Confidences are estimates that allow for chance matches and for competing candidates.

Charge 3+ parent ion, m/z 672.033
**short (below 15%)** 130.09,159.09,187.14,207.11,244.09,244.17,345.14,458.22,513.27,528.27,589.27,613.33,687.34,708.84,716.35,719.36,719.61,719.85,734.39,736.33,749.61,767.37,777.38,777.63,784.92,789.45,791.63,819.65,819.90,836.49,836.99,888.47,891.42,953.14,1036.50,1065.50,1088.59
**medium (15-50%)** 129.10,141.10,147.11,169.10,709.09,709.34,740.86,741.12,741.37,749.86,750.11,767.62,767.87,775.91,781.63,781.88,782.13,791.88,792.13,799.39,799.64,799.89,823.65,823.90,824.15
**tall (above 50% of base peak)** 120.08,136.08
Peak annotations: none
Candidate: none found
Measured neutral mass: 2013.077 Da

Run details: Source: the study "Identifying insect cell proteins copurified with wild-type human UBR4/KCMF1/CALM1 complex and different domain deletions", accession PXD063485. Sample origin: Trichoplusia ni. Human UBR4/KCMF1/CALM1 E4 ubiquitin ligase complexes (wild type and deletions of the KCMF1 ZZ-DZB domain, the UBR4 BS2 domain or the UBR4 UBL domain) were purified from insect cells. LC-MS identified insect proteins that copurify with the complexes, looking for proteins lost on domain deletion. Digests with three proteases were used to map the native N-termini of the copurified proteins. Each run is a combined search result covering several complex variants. Experimental condition: strain: High Five cells; material: purified recombinant human UBR4/KCMF1/CALM1 complex with copurified insect proteins; extract: HisTrap affinity and size-exclusion purification. Peptides were produced with trypsin as the protease. MS instrument: Orbitrap Exploris 480 | fragmentation: HCD.